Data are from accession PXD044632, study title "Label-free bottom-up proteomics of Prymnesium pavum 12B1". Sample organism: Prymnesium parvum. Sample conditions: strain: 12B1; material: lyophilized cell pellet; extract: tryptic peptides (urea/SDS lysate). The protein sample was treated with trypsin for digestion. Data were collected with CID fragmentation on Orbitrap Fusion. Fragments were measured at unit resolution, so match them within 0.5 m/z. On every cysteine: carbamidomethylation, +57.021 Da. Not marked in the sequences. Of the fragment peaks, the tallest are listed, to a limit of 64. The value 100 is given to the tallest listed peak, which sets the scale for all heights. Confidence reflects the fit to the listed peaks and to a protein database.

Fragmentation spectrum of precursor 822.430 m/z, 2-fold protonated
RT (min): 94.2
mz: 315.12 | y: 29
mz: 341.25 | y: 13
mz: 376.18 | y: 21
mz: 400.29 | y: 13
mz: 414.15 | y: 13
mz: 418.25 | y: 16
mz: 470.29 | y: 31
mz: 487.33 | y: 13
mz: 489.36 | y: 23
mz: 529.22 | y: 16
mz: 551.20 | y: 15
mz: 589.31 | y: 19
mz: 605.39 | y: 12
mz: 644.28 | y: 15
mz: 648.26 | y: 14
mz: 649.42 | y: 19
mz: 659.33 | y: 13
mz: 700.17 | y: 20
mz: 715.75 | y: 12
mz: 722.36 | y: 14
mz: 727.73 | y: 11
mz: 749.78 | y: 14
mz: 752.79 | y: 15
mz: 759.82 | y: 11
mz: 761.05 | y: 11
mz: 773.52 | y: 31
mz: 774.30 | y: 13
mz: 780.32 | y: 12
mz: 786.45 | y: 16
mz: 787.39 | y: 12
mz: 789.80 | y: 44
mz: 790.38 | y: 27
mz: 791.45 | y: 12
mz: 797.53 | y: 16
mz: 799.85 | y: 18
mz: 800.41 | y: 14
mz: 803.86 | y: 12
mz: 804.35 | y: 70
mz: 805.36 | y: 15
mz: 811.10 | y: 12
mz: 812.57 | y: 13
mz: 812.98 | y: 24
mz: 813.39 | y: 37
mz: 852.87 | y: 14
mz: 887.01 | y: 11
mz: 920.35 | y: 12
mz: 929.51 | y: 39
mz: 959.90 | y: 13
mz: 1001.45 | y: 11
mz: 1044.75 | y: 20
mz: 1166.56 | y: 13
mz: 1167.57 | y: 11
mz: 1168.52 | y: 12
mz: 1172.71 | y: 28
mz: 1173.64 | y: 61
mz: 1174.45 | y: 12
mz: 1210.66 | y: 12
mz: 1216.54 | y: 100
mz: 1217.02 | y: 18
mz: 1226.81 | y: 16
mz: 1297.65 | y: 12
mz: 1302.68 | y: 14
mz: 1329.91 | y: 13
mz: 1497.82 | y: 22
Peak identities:
m/z 418.25: y4+
m/z 489.36: y5+
m/z 659.33: y7+
m/z 773.52: y8+
m/z 929.51: y10+
m/z 1044.75: y11+
m/z 1216.54: y13+
m/z 1329.91: y14+
m/z 315.12: b3+
m/z 1226.81: b13+
m/z 1497.82: b16+
m/z 400.29: a4+ or y4-H2O+
m/z 813.39: parent-H2O++
Top hit: SNLIGDDGVNGLASALK
How sure: 0.99
Modifications: none | Formula: C69H118N20O26 | Bonds covered: 9 of 16 | Source protein: Apple domain-containing protein (AB1Y20_016331, A0AB34ICG1) | Protein positions: 2211-2227 | Protein's organism: Prymnesium parvum | Neutral mass: 1642.845 Da